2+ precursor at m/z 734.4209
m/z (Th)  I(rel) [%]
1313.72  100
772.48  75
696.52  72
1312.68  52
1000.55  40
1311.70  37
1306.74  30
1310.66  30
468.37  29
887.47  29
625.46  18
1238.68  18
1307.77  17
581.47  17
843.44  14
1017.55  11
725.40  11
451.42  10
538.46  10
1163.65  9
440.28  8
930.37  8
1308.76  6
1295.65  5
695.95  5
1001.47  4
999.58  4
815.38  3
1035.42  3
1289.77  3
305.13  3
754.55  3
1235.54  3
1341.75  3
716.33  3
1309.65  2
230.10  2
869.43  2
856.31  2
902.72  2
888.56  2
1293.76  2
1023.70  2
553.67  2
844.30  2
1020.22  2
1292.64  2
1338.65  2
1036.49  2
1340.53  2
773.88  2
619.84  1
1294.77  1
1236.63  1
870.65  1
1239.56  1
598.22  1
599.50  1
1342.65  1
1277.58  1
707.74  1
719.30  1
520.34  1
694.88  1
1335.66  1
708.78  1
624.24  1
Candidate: [TMTpro]-YLDFSSK[TMTpro] 99%
Formula: C56[13C]14H108N10[15N]4O19 | Theoretical neutral mass: 1466.8266 Da | Matched intensity: 50% | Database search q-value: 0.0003 | From protein: Peripherin-2 (Prph2, P15499) | Position in protein: 184-190 | Protein's organism: Mus musculus
Peaks accounted for: y4 at 772.48, b3 at 696.52, y6 at 1000.55, b1 at 468.37, y5 at 887.47, y3 at 625.46, b2 at 581.47, b4 at 843.44, b6 at 1017.55, p-H2O^2 at 725.40, y1 at 451.42, y2 at 538.46, a1 at 440.28, b5 at 930.37, y6 iso1 at 1001.47, b6-H2O at 999.58, a4 at 815.38, y4-H2O at 754.55, y5-H2O at 869.43, y5 iso1 at 888.56, b4 iso1 at 844.30

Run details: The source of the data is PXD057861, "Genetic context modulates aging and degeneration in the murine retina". The biological source of the sample is Mus musculus. Experimental condition: material: retina; mixed conditions: nine mouse strains at 4, 12 and 18 months, both sexes, plus pooled carrier channel. The digestion used trypsin. Measured on Orbitrap Eclipse (CID). Fragment tolerance: 0.5 m/z.